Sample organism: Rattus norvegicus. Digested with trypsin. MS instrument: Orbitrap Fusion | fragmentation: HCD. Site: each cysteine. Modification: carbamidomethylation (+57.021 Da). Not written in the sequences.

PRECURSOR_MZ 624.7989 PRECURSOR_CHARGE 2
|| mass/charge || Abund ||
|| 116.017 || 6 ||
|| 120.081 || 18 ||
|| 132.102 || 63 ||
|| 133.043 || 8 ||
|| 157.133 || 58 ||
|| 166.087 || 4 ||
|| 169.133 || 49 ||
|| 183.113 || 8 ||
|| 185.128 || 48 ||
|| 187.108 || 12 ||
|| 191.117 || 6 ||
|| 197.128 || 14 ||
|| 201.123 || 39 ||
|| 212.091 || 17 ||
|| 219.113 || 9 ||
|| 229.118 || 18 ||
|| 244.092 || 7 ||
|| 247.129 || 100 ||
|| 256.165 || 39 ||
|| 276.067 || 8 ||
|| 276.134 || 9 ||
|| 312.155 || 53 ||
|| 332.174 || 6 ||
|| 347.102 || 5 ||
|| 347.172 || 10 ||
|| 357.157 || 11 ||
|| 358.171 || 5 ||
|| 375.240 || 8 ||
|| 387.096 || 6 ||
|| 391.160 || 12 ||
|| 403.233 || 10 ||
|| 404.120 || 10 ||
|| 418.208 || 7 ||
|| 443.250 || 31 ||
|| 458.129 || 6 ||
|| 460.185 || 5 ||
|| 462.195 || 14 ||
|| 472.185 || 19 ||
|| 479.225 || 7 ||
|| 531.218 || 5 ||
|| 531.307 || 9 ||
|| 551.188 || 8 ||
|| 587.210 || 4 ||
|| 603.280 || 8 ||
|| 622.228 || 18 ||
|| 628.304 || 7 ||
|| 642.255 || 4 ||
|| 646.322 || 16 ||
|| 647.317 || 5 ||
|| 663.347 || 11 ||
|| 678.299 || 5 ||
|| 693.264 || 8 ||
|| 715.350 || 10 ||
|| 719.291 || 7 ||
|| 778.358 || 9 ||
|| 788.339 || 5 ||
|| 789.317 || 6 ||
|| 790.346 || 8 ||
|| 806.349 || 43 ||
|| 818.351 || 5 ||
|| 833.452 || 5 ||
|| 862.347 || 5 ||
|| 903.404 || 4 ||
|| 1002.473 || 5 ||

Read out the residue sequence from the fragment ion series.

Precursor (2+) at m/z 624.7989: neutral mass 1247.583 Da.

y series from the C-terminal end, starting value H2O + H+ (19.018):
y1 132.102: +113.084 = L/I
y2 247.129: +115.027 = D
y4 443.250: +196.121 = possibly P + V
y5 603.280: +160.030 = C(+57.02)
End of the y ladder to MH+: 645.31 = a gap that this step does not resolve

Beginning at a proton (1.007), read the b ions from the N-terminus:
b2 185.128: +184.121 = possibly A + L/I
b3 256.165: +71.037 = A
b4 403.233: +147.068 = F
b6 646.322: +243.089 = possibly D + Q, or E + N, or G + W
b7 806.349: +160.027 = C(+57.02)
b8 903.404: +97.055 = P
b9 1002.473: +99.069 = V
From: last b ion; to: whole peptide (MH+ - H2O); difference: 228.11 = possibly D + L/I, or E + V, or M + P

Combined: [184.121]AF[243.089]CPVDL. These steps give only the mass of each gap. Leu and Ile weigh the same, so both are written L.

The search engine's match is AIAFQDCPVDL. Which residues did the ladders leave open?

Gap 184.121 -> AI (184.121)
Gap 243.089 -> QD (243.086)
Its calculated mass is 1247.586 Da, and the precursor gives 1247.583.

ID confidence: 99%
Annotation: 247.129 [y2], 132.102 [y1], 157.133 [a2], 312.155 [PVD internal], 169.133 [PV-28 internal], 185.128 [b2], 806.349 [b7], 256.165 [b3], 443.250 [y4], 472.185 [DCPV internal], 229.118 [y2-18], 120.081 [immonium F], 646.322 [b6], 197.128 [PV internal], 462.195 [AFQD internal], 391.160 [FQD internal], 357.157 [CPV internal], 403.233 [b4], 404.120 [QDC internal], 347.172 [AFQ internal], 778.358 [a7], 276.134 [FQ internal], 219.113 [AF internal], 551.188 [FQDC internal], 133.043 [immonium C(cam)], 375.240 [a4], 276.067 [DC internal], 603.280 [y5], 244.092 [QD internal], 628.304 [b6-18], 191.117 [AF-28 internal], 789.317 [b7-17], 1002.473 [b9], 788.339 [b7-18], 903.404 [b8]